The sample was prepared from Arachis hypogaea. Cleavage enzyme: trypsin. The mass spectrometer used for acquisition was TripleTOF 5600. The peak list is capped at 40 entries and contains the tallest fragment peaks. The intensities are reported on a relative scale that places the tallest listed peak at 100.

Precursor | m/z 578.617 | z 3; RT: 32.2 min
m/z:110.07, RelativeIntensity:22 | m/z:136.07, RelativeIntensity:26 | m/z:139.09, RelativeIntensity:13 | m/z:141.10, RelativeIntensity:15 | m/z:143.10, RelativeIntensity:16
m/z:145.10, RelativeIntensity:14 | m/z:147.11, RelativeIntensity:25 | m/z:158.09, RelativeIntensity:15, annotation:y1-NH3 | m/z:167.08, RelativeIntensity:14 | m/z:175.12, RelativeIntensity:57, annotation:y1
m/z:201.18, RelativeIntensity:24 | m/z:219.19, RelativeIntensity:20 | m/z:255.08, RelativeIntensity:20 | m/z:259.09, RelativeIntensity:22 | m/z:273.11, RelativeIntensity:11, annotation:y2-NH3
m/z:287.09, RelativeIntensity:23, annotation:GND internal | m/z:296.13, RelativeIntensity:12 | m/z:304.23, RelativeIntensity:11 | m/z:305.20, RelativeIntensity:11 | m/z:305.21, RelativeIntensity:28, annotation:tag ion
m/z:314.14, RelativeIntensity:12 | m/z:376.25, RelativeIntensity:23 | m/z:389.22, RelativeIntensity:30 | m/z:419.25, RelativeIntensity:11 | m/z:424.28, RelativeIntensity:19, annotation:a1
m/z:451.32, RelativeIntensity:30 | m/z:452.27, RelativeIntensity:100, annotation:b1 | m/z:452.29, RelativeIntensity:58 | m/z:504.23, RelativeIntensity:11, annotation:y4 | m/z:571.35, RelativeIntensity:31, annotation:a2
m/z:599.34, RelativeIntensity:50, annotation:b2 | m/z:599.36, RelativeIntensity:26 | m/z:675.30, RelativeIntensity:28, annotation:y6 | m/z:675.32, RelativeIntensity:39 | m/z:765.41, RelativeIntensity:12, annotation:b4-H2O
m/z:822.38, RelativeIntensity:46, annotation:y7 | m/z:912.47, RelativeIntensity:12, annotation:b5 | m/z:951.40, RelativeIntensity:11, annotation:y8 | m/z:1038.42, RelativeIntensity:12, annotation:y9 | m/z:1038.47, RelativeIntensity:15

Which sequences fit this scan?
  [+304.2054]-FFPSEFGNDVDR 99%

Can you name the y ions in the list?
y1, y4, y6, y7, y8 and y9.